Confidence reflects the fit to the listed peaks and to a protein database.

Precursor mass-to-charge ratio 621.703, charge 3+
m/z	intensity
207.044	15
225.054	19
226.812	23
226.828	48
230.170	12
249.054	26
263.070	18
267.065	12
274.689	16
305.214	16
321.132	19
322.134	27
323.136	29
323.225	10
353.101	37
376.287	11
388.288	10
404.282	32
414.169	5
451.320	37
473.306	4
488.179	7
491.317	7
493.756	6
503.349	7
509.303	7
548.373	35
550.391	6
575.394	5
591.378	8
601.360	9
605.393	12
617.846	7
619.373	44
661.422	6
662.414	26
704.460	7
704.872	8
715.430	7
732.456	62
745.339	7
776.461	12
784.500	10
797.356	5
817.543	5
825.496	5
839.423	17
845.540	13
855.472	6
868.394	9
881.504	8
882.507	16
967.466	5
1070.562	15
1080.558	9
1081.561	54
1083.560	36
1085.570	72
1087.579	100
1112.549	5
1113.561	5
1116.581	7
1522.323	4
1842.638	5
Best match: [TMTpro]-VSQLINQNGGPK[TMTpro]
Est. probability: 99%
Modified residues: a TMTpro tag on the N-terminus and a TMTpro tag on K12 | Elemental formula: C69[13C]14H141N19[15N]4O24 | Backbone bonds with an ion: 10 of 11 | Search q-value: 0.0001 | Taxon: Bdellovibrio bacteriovorus | Observed mass: 1862.087 Da | Residues the ladder does not order: N6-Q7
Matched peaks:
274.689  y2²⁺
305.214  tag ion
376.287  a1
404.282  b1
414.169  internal NQNG
451.320  y1
473.306  b2-H2O
491.317  b2
548.373  y2
591.378  a3
601.360  b3-H2O
605.393  y3
619.373  b3
662.414  y4
704.460  a4
715.430  b4-NH3
732.456  b4
776.461  y5
817.543  a5
845.540  b5

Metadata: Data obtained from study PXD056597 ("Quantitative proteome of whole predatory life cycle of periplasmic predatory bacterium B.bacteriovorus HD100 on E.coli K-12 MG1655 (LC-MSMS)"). Origin (species): Bdellovibrio bacteriovorus HD100. Recorded for this sample: strain: HD100 and K-12 MG1655; material: cell pellet; genotype: wild type; medium: Ca/HEPES buffer. Enzymatic digestion was performed using trypsin. Measured on Orbitrap Fusion Lumos.